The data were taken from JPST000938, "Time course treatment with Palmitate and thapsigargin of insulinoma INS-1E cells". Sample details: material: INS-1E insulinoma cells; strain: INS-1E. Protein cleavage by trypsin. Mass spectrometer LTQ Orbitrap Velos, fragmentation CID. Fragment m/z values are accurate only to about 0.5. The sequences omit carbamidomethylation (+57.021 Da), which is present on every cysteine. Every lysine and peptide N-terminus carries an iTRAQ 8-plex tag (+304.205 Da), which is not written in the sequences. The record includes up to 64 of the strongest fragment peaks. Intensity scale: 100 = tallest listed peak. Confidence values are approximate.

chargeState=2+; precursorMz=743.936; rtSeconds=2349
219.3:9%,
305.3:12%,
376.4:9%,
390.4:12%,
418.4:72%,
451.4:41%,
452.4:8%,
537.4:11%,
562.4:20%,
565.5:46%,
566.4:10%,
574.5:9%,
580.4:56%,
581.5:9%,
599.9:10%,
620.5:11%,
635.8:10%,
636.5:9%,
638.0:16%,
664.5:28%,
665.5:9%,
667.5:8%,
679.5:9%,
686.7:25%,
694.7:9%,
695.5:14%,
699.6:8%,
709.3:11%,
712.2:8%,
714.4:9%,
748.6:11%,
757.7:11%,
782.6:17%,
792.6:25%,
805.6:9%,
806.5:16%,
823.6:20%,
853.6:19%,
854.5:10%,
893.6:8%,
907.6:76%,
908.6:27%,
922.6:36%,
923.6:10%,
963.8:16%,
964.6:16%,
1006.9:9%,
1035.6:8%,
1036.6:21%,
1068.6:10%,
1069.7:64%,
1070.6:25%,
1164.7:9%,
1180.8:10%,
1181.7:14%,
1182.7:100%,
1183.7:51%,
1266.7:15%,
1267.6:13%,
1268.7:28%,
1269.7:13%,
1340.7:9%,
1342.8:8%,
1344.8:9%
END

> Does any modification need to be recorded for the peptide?
None to report.

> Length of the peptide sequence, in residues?
7 residues long.

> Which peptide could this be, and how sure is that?
* LFVQDEK | firm

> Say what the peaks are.
907.6 -> b5, 418.4 -> b1, 1069.7 -> y6, 580.4 -> y2, 565.5 -> b2, 451.4 -> y1, 922.6 -> y5, 664.5 -> b3, 908.6 -> b5 13C, 792.6 -> b4, 1070.6 -> y6 13C, 1036.6 -> b6, 562.4 -> y2-H2O, 823.6 -> y4, 806.5 -> y4-NH3, 695.5 -> y3, 390.4 -> a1, 537.4 -> a2, 566.4 -> b2 13C, 923.6 -> y5 13C, 636.5 -> a3, 581.5 -> y2 13C, 665.5 -> b3 13C, 452.4 -> y1 13C

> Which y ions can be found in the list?
y1, y2, y3, y4, y5 and y6.